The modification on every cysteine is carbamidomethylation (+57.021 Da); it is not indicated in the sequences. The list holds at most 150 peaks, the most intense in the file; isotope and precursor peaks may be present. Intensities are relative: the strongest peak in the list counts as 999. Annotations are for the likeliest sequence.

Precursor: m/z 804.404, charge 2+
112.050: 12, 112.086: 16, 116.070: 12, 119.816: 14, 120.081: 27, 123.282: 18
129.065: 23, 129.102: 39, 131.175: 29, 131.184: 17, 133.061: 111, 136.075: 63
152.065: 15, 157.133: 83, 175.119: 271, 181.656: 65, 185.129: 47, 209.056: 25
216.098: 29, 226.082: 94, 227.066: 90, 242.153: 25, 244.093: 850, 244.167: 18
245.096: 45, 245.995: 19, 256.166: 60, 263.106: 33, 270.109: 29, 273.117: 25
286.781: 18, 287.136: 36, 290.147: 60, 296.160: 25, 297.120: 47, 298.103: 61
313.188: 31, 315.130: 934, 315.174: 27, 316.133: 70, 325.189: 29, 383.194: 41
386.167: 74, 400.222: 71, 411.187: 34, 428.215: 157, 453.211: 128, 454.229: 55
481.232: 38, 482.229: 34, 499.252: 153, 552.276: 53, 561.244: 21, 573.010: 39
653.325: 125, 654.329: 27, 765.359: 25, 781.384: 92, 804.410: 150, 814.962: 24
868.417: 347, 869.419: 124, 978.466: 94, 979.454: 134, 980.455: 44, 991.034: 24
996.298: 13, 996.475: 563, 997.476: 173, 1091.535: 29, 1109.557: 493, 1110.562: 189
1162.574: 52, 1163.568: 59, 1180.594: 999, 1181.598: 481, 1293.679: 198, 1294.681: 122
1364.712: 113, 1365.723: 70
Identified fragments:
175.119  y1
290.147  y2
453.211  y3
552.276  y4
653.325  y5
781.384  y6
868.417  y7
996.475  y8
1109.557  y9
1180.594  y10
1293.679  y11
1364.712  y12
244.093  b2
315.130  b3
428.215  b4
499.252  b5
273.117  y2-NH3
978.466  y8-H2O
979.454  y8-NH3
1162.574  y10-H2O
1163.568  y10-NH3
226.082  b2-H2O
227.066  b2-NH3
297.120  b3-H2O
298.103  b3-NH3
411.187  b4-NH3
482.229  b5-NH3
216.098  a2
287.136  a3
400.222  a4
804.410  prec(2+)
157.133  AI-CO internal
185.129  AI internal
256.166  AIA internal
313.188  QAI internal
112.086  immonium R-NH3
136.075  immonium Y
245.096  b2+i
316.133  b3+i
654.329  y5+i
869.419  y7+i
980.455  y8-NH3+i
997.476  y8+i
1110.562  y9+i
1181.598  y10+i
1294.681  y11+i
1365.723  y12+i
Matches:
1) DQAIAIQSQTVYDR, 99%
Modified residues: none | Molecular formula: C68H110N20O25 | Theoretical neutral mass: 1606.7951 Da | Bond coverage: 12 of 13 | Protein: Cyclopropane mycolic acid synthase 3 (pcaA, P9WPB3) | Protein positions: 248-261 | Measured neutral mass: 1606.793 Da

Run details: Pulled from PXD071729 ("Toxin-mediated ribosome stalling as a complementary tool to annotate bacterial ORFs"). The sample was taken from Mycobacterium tuberculosis H37Rv. Digestion of the proteins employed trypsin. The mass spectrometer used for acquisition was Orbitrap Eclipse.